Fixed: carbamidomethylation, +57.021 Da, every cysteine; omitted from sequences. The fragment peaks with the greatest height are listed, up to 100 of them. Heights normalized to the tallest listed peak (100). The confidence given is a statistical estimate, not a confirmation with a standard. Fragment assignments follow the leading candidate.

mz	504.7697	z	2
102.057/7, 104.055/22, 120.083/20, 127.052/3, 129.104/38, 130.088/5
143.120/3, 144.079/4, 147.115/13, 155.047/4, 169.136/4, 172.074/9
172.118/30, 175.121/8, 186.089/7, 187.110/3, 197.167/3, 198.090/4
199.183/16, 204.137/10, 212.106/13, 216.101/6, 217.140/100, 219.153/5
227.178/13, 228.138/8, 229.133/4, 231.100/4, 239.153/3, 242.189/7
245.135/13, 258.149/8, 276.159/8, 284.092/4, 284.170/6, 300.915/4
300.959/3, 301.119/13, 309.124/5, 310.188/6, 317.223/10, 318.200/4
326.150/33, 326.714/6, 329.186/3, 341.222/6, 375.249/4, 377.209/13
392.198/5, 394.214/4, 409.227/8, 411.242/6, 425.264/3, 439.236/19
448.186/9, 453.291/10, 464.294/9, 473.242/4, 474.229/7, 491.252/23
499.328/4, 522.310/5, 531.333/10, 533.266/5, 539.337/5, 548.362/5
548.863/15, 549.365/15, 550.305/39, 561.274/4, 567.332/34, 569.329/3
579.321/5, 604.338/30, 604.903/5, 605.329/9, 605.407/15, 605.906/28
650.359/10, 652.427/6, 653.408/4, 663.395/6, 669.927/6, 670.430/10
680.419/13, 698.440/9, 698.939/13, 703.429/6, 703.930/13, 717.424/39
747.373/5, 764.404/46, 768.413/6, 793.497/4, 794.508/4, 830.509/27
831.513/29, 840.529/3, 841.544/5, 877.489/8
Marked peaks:
- 147.115: y1 +K
- 204.137: y2 +G
- 317.223: y3 +L
- 464.294: y4 +F
- 579.321: y5 +D
- 650.359: y6 +A
- 764.404: y7 +N
- 877.489: y8 +I
- 245.135: b2 +MI
- 129.104: y1-H2O
- 130.088: y1-NH3
- 187.110: y2-NH3
- 747.373: y7-NH3
- 217.140: a2
- 301.119: internal NAD
- 448.186: internal NADF
- 104.055: immonium M
- 120.083: immonium F
Proposed sequence: MINADFLGK, 99%
Elemental formula: C45H73N11O13S
Calculated monoisotopic mass: 1007.5110 Da
Share of listed intensity explained: 30%
Bond coverage: 8 of 8
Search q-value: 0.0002
Neutral mass: 1007.525 Da
Looks chimeric with: KIPNNILLLNTEK, charge 3, m/z 503.98; its peaks: b2 242.189, y2 276.159, y3 377.209, b4 453.291, y4 491.252, b5 567.332, y5 604.338, b6 680.419, y6 717.424, y7 830.509

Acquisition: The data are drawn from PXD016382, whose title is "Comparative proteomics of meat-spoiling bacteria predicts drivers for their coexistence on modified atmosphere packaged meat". The protein sample was treated with trypsin for digestion. The instrument in this experiment was Q Exactive HF-X; ions were fragmented by HCD.